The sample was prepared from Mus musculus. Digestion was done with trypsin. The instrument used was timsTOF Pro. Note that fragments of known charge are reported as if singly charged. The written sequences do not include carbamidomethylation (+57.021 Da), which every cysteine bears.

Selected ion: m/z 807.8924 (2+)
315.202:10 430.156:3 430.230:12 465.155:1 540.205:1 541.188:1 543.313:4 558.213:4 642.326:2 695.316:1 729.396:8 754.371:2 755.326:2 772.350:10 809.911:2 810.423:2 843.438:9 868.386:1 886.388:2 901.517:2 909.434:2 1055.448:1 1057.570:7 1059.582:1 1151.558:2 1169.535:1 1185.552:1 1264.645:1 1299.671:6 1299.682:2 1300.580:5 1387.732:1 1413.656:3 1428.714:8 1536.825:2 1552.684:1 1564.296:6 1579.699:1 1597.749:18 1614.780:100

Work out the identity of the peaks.
1614.780 (prec), 430.230 (y4), 315.202 (y3), 772.350 (b6), 843.438 (y7), 1428.714 (y11), 729.396 (y6), 1057.570 (y8), 1299.671 (y10), 1300.580 (b10), 558.213 (b5), 543.313 (y5), 430.156 (b4), 886.388 (b7), 755.326 (b6-NH3), 540.205 (b5-H2O), 1055.448 (b8-NH3), 868.386 (b7-H2O), 1185.552 (b9), 541.188 (b5-NH3)

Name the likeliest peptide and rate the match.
{"DAENQK(+86.04)NWLDPAK": "90%"}